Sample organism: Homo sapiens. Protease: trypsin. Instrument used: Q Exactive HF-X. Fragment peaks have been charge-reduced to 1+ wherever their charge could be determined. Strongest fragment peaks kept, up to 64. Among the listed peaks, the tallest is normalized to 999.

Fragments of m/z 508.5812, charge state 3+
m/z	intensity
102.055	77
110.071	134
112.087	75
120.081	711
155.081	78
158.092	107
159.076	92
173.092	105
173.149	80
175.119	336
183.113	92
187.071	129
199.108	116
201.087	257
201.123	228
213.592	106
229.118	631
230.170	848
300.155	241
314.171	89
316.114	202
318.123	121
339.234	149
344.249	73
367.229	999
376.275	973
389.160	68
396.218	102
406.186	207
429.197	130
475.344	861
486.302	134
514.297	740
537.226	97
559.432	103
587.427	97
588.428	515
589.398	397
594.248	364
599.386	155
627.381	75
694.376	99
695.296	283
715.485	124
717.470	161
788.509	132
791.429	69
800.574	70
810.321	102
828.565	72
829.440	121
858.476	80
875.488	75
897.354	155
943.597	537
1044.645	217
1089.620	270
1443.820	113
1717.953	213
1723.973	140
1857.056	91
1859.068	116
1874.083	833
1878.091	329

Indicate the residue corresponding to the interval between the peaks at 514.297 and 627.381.
The two peaks differ by 113.084; this matches leucine or isoleucine (L/I), residue mass 113.084.

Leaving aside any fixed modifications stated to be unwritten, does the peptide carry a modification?
Yes. The peptide carries the following: a TMT 6/10/11-plex tag on the N-terminus and carbamidomethylation on C10.

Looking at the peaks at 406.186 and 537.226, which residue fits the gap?
For a gap of 131.040, the match is methionine (M), with residue mass 131.040.

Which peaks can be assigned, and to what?
y1: 175.119
y3: 406.186
y4: 537.226
y5: 594.248
y6: 695.296
y7: 810.321
y8: 897.354
b1: 367.229
b2: 514.297
b3: 627.381
b5: 829.440
y1-NH3: 158.092
y2-NH3: 318.123
y3-NH3: 389.160
a1: 339.234
a2: 486.302
a3: 599.386
immonium H: 110.071
immonium R-NH3: 112.087
immonium F: 120.081
whole tag: 230.170

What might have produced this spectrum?
#1 [TMT6plex]-HFLSDTGMAC[Carbamidomethyl]R (confidence 0.99)

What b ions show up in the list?
b1, b2, b3 and b5.

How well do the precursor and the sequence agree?
By calculation the m/z is 508.5814, which means an error of -0.4 ppm.

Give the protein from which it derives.
5'-nucleotidase domain-containing protein 1 (NT5DC1, Q5TFE4), residues 110 to 120.

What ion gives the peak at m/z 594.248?
Identity of m/z 594.248: y5 - the last 5 residues (GMACR), charge 1+.